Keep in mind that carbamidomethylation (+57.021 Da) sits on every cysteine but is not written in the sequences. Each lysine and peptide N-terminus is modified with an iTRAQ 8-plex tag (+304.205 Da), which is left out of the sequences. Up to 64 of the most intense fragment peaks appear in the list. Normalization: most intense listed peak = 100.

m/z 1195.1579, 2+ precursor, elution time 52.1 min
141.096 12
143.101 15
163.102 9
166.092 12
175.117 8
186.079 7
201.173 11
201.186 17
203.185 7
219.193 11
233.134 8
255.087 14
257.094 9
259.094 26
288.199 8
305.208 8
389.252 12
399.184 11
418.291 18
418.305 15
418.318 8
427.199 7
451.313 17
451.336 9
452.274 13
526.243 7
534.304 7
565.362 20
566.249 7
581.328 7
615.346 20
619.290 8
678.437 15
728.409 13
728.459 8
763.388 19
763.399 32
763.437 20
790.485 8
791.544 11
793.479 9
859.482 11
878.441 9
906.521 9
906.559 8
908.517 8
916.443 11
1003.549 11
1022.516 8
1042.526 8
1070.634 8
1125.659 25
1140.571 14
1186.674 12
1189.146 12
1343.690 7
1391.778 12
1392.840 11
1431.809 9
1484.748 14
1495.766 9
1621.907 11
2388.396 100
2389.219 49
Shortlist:
- LFLLDSGAQYVDGTTDITR	98%
Molecular formula: C99[13C]7H169N26[15N]O35; Error: +22.3 ppm; Intensity explained: 16%; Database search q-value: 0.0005; Residues whose order the peaks leave open: S6-Q9, Y10-D12, G13-D16, I17-T18
Annotated peaks: {"y1": 175.117, "y3": 389.252, "b1": 418.291, "b2": 565.362, "b3": 678.437, "y7": 763.399, "b4": 791.544, "b5": 906.559, "y10": 1140.571}

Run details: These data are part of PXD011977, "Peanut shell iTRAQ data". Sample: Arachis hypogaea. Experimental condition: run type: fraction series; material: shell; extract: high-pH reversed-phase peptide fraction; itraq channels: mixed treatment conditions. Peptides were generated by digestion with trypsin. Data acquired on TripleTOF 5600.